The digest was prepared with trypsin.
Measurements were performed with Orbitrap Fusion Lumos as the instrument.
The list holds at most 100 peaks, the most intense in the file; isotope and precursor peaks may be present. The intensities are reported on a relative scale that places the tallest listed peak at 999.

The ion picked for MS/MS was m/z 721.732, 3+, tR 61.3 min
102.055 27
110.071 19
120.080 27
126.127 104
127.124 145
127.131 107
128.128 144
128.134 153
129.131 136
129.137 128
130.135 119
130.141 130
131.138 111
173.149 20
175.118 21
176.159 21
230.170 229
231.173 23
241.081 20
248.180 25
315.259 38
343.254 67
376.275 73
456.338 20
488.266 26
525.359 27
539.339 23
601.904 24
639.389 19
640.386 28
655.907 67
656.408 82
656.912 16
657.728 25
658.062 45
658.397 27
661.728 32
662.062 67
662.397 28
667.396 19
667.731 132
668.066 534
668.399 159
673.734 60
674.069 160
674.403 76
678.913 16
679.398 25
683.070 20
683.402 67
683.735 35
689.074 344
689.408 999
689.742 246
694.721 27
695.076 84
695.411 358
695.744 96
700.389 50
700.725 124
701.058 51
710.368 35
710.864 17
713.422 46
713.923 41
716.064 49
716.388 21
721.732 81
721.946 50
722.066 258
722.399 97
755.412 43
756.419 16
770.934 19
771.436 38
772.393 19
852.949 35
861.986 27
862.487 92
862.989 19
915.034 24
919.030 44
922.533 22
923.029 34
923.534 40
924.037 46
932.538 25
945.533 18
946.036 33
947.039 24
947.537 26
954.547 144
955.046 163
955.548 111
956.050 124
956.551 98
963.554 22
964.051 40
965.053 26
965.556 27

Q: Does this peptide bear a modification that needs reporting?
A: Yes, namely a TMT 6/10/11-plex tag on the N-terminus, phosphorylation on S3, a TMT 6/10/11-plex tag on K9 and a TMT 6/10/11-plex tag on K12.

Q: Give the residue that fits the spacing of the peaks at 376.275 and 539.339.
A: The observed gap, 163.064, agrees with the residue mass of tyrosine (Y), 163.063.

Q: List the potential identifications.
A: [+229.1629]-ILS[+79.9663]DDTALK[+229.1629]EYK[+229.1629] [99%]

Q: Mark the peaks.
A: 376.28 is y1 | 539.34 is y2 | 655.91 is y7++ | 713.42 is y8++ | 770.93 is y9++ | 343.25 is b1 | 456.34 is b2 | 861.99 is y11-H3PO4++ | 525.36 is b3-H3PO4 | 640.39 is b4-H3PO4 | 755.41 is b5-H3PO4 | 315.26 is a1 | 689.07 is precursor-H3PO4+++ | 716.06 is precursor-NH3+++ | 721.73 is precursor+++ | 102.06 is immonium E | 230.17 is whole tag | 126.13 is reporter ion | 127.12 is reporter ion | 127.13 is reporter ion | 128.13 is reporter ion | 128.13 is reporter ion | 129.13 is reporter ion | 129.14 is reporter ion | 130.14 is reporter ion | 130.14 is reporter ion | 131.14 is reporter ion | 231.17 is whole tag 13C | 656.41 is y7++ 13C | 656.91 is y7++ 13C2 | 713.92 is y8++ 13C | 756.42 is b5-H3PO4 13C

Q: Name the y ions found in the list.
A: y1, y2, y7, y8 and y9.

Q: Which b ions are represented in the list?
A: b1 and b2.

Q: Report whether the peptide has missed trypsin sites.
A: 1, after K9.